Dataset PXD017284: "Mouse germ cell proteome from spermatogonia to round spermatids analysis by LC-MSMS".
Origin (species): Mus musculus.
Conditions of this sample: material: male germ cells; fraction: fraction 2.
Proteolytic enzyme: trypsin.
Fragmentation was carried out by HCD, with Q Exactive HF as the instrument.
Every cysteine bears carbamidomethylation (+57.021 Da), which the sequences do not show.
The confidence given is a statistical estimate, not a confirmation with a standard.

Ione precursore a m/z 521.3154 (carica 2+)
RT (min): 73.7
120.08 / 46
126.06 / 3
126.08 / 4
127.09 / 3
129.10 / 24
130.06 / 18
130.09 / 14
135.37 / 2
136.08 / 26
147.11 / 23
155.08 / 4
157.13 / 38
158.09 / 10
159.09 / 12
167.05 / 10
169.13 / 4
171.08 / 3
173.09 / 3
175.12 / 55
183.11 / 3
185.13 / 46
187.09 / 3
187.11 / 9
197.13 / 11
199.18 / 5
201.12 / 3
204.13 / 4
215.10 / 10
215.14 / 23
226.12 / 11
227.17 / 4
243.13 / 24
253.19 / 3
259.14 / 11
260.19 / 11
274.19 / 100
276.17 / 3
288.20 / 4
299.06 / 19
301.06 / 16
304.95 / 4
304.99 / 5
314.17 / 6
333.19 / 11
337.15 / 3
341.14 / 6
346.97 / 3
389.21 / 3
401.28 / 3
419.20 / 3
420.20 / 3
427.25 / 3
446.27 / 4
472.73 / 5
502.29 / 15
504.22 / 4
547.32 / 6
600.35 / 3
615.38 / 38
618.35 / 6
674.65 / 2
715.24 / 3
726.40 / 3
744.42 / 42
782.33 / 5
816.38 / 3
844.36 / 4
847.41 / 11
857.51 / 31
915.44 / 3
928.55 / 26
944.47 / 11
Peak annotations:
175.12	y1+ +R
274.19	y2+ +V
389.21	y3+ +D
502.29	y4+ +L
615.38	y5+ +L
744.42	y6+ +E
857.51	y7+ +I
928.55	y8+ +A
185.13	b2+ +IA
427.25	b4+ +IE
158.09	y1-NH3+
157.13	a2+
199.18	internal LL-CO
215.14	internal IE-CO
227.17	internal LL
243.13	internal IE
314.17	internal AIE
Putative peptide: IAIELLDVR
Conf.: near certain
PTMs: none | Share of listed intensity explained: 52% | Cleavages seen: 8 of 8 | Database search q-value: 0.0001 | Protein match: FAST kinase domain-containing protein 1, mitochondrial (Fastkd1, Q6DI86) | Order taken from the database: none
Likely also present: VDFPQDQLATLTGR/3 at m/z 520.94, with b2+ 215.10, y3+ 333.19, y4+ 446.27, y5+ 547.32, y6+ 618.35